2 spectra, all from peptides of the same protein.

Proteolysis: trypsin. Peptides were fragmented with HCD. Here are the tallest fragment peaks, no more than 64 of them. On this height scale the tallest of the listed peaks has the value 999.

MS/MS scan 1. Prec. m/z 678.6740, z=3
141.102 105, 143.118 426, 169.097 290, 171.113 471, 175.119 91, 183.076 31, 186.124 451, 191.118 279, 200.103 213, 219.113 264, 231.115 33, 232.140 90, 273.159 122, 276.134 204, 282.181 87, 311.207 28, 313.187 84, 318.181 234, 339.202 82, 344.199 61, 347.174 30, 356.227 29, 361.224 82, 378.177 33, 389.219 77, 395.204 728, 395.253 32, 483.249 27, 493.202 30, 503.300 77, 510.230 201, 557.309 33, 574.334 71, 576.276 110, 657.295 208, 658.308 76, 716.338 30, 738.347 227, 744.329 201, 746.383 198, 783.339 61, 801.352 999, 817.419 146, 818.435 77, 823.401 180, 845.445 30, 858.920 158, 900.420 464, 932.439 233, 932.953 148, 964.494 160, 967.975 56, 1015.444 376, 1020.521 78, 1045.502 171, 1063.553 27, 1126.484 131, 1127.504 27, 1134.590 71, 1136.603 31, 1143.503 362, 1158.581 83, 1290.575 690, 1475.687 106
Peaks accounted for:
143.118,a2
171.113,b2
175.119,y1
191.118,int. AF-CO
219.113,int. AF
232.140,y2
276.134,int. FQ
318.181,b3
347.174,int. AFAG
356.227,int. GLK[Carbamidomethyl]
361.224,a4
378.177,y3-NH3
389.219,b4
395.204,y3
493.202,y4-NH3
503.300,int. GLK[Carbamidomethyl]F
510.230,y4
574.334,int. LK[Carbamidomethyl]FQ
576.276,int. K[Carbamidomethyl]FQD
657.295,y5
738.347,y12++
744.329,y6
783.339,y7-H2O
801.352,y7
823.401,y14++
858.920,y15++
900.420,y8
967.975,y17++
1015.444,y9
1126.484,y10-NH3
1134.590,b10
1143.503,y10
1290.575,y11
1475.687,y12
Proposed sequence: VAFAGLK[Carbamidomethyl]FQDVGSFDYGR
P(correct): 90%

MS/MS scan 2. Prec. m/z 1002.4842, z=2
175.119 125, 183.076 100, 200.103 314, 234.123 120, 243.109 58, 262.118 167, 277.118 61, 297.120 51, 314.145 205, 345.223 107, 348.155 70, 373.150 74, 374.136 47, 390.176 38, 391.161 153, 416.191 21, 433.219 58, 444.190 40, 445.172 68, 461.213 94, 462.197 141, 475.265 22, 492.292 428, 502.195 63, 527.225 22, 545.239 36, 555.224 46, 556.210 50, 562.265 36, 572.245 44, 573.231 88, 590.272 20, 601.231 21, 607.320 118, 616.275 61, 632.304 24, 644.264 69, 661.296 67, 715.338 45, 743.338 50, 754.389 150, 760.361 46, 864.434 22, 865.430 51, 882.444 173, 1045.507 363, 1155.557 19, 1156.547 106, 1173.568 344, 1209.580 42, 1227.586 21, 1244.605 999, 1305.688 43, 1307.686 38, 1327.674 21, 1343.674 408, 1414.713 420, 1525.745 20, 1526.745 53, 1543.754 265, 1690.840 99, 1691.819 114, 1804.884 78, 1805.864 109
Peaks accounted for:
175.119,y1
183.076,b2-NH3
200.103,b2
234.123,int. NF-CO
243.109,int. QN
262.118,int. NF
277.118,int. FE
297.120,b3-NH3
314.145,b3
345.223,y3
348.155,int. FEA
373.150,int. NFE-H2O
390.176,int. QNF
391.161,int. NFE
433.219,a4
444.190,b4-NH3
461.213,b4
462.197,int. NFEA
475.265,y4-NH3
492.292,y4
572.245,b5-H2O
573.231,b5-NH3
607.320,y5
644.264,b6-NH3
661.296,b6
743.338,b7-NH3
754.389,y6
760.361,b7
864.434,y7-H2O
882.444,y7
1045.507,y8
1155.557,y9-H2O
1156.547,y9-NH3
1173.568,y9
1227.586,y10-NH3
1244.605,y10
1343.674,y11
1414.713,y12
1525.745,y13-H2O
1543.754,y13
Proposed sequence: AQNFEAVAQYQFDFGLR
P(correct): 99%

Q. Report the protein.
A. Outer membrane porin C (ompC, Q8XE41, Escherichia coli).

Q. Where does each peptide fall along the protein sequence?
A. VAFAGLKFQDVGSFDYGR (96-113), AQNFEAVAQYQFDFGLR (273-289).

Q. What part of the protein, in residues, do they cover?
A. 10% (35 of 367 residues).